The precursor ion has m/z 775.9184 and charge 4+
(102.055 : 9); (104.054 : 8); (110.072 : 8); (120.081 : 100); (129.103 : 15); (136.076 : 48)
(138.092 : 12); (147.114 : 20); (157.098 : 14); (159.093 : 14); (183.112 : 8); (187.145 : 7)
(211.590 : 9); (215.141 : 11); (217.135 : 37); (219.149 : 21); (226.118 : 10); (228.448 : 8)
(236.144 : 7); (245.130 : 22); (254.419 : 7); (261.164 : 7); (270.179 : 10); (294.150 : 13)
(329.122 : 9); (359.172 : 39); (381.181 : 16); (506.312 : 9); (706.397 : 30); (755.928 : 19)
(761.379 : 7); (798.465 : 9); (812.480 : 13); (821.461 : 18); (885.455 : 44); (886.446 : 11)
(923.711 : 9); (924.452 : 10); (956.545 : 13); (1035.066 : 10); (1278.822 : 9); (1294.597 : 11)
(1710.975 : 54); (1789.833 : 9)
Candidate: ENRLYRVPAGVVGVISPFNFPFFLSM[Oxidation]K, 90%
Molecular formula: C147H222N36O36S | Mass error: +2.5 ppm | Backbone bonds with an ion: 9 of 26 | Protein: Benzaldehyde dehydrogenase YfmT (yfmT, O06478) | Taxon: Bacillus subtilis | Observed mass: 3099.644 Da
What each peak is:
120.081 → Imm-F
1710.975 → b16
136.076 → Imm-Y
885.455 → y7
359.172 → internal PFN
217.135 → internal PF-CO
706.397 → b13 2+
245.130 → internal PF
147.114 → y1
755.928 → b14 2+
821.461 → y7-CH4SO
381.181 → y3
129.103 → y1-H2O
157.098 → internal GV
294.150 → y2
812.480 → b15 2+
1035.066 → b19 2+
226.118 → internal PAG
102.055 → a1
104.054 → Imm-M

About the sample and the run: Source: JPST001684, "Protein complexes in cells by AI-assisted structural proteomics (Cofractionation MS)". The sample was sourced from Bacillus subtilis subsp. subtilis str. 168. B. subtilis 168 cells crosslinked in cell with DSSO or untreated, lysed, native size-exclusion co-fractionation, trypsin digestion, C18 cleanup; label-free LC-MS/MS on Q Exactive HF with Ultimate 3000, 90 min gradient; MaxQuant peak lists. The sample: strain: 168. Proteolytic enzyme: trypsin.